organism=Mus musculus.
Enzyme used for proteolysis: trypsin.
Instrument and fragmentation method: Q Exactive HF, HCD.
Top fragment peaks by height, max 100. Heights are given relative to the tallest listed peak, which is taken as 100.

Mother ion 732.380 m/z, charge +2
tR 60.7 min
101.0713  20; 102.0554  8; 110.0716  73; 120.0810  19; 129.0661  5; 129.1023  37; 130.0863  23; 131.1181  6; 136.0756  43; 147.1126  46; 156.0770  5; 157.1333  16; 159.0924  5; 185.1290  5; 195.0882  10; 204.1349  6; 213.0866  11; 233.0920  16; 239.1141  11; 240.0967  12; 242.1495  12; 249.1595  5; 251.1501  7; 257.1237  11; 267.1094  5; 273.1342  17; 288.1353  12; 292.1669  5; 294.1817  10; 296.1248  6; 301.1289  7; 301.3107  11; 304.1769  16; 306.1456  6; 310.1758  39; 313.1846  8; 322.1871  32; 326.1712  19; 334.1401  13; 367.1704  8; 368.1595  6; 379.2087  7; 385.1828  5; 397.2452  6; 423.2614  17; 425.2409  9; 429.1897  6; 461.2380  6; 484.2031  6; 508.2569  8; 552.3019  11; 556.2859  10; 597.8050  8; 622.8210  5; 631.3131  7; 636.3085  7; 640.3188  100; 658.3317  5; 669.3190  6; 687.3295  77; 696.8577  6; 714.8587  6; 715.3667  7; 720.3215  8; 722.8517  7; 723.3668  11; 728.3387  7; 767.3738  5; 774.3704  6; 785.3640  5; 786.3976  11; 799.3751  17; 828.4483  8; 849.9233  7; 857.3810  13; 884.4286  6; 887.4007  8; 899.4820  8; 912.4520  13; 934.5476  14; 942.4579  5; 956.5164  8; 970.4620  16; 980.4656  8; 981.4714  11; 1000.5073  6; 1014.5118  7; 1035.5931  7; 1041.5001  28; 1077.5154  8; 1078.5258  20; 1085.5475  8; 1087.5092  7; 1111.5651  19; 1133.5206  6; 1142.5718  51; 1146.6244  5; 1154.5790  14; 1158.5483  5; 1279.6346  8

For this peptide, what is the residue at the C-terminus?
K, lysine.

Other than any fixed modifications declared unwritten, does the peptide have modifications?
No reportable modification.

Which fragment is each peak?
147.1126 → y1
310.1758 → y2
423.2614 → y3
552.3019 → y4
828.4483 → y6
956.5164 → y7
1085.5475 → y8
1142.5718 → y9
1279.6346 → y10
640.3188 → y10^2
696.8577 → y11^2
185.1290 → b2
322.1871 → b3
379.2087 → b4
508.2569 → b5
636.3085 → b6
799.3751 → b7
912.4520 → b8
1041.5001 → b9
1154.5790 → b10
129.1023 → y1-18
130.0863 → y1-17
292.1669 → y2-18
631.3131 → y10-18^2
304.1769 → b3-18
157.1333 → a2
723.3668 → p-18^2
195.0882 → int. HG
251.1501 → int. LH
101.0713 → Q immonium
102.0554 → E immonium
110.0716 → H immonium
136.0756 → Y immonium

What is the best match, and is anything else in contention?
ALHGEQYLELYK
Reliability: 0.99